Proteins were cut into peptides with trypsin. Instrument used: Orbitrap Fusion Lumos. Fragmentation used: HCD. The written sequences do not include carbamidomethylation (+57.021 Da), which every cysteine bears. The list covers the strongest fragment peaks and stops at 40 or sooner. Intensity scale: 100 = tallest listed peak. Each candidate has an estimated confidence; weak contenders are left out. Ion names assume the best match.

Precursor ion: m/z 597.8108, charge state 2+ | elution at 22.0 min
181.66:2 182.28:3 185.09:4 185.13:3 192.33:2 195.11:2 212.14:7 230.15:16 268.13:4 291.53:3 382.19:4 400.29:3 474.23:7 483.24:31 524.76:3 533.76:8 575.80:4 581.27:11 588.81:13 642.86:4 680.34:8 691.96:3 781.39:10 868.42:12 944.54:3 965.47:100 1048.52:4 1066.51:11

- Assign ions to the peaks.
  m/z 581.27: y5
m/z 680.34: y6
m/z 781.39: y7
m/z 868.42: y8
m/z 965.47: y9
m/z 483.24: y9++
m/z 1066.51: y10
m/z 533.76: y10++
m/z 230.15: b2
m/z 382.19: y7-H2O++
m/z 474.23: y9-H2O++
m/z 524.76: y10-H2O++
m/z 212.14: b2-H2O
m/z 588.81: precursor-H2O++
m/z 185.09: internal PS

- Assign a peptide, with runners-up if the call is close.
  - KTPSTVTMSSR, 0.99

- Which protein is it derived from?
  LEM-like domain-containing protein (CTHT_0059670, G0SET8, Chaetomium thermophilum), residues 238 to 248.

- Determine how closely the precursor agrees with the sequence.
  -0.3 ppm, based on a calculated m/z of 597.8110.

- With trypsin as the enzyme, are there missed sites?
  Cleavage did not occur after K1; the total is 1.

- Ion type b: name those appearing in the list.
  b2.